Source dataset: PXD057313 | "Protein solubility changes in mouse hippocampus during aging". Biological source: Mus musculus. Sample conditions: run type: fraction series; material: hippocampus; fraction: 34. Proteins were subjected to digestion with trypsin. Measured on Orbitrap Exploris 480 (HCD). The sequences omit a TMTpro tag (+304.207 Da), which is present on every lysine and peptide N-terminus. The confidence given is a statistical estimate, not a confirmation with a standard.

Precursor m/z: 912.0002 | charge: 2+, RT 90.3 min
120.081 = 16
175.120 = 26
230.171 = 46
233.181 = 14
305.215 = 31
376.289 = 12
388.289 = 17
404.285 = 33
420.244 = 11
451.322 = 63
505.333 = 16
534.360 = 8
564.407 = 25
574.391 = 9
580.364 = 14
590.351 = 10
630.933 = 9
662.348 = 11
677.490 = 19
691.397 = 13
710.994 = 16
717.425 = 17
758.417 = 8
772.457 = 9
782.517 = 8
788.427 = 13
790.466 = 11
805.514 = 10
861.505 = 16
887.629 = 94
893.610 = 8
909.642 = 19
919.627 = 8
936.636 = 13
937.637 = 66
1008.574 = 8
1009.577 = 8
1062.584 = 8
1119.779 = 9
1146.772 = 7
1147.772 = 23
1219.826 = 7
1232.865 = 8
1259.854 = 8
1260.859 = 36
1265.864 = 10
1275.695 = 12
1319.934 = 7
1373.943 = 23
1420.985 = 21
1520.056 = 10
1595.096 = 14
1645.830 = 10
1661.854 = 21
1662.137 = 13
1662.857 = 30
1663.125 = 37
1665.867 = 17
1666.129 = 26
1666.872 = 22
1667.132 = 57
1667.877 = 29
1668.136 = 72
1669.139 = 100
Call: NENVATLSVSSLER
Estimated probability: 0.90
Modifications: only the fixed ones | Precursor mass error: +5.6 ppm | Matched intensity: 6% | Protein's organism: Mus musculus | Observed mass: 1821.986 Da | Order taken from the database: N1-E2, A5-E13
Peak assignments:
175.120	y(1)
305.215	whole tag
662.348	b(3)
1062.584	y(10)
1275.695	y(12)